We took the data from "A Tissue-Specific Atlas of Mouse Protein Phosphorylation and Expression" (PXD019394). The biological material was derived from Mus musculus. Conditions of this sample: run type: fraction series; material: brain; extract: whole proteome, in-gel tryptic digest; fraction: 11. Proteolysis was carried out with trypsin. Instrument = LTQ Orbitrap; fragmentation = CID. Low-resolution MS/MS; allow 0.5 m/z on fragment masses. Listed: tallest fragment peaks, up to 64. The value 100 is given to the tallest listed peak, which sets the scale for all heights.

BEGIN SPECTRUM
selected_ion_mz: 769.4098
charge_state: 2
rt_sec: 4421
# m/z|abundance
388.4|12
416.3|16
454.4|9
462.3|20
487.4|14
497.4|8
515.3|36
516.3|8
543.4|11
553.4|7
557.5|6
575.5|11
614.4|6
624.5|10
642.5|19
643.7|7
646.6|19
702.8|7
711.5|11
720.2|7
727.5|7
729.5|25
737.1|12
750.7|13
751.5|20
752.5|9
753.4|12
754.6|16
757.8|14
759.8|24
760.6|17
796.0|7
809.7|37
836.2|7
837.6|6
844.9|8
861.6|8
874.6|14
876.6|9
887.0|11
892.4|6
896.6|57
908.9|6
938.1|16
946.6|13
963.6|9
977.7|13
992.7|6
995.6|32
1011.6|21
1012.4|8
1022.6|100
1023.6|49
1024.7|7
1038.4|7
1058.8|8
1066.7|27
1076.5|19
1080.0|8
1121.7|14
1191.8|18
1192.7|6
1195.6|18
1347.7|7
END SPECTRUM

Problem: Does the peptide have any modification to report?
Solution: No, none to report.

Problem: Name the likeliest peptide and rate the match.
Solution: AASLEAVSYAIDSLK
Assignment confidence: 0.99

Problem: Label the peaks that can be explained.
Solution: b5-H2O = 454.4; y4 = 462.3; a6 = 515.3; b6 = 543.4; y5-H2O = 557.5; y5 = 575.5; a7 = 614.4; b7-H2O = 624.5; b7 = 642.5; y6 = 646.6; b8-H2O = 711.5; b8 = 729.5; y7 = 809.7; b9-H2O = 874.6; b9 = 892.4; y8 = 896.6; b10 = 963.6; y9-H2O = 977.7; y9 = 995.6; b11-H2O = 1058.8; y10 = 1066.7; b11 = 1076.5; b12 = 1191.8; b12 isotope = 1192.7; y11 = 1195.6

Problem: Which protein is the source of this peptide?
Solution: Molybdopterin synthase catalytic subunit (Mocs2, Q9Z223), residues 145 to 159.

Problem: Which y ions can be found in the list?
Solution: y4, y5, y6, y7, y8, y9, y10 and y11.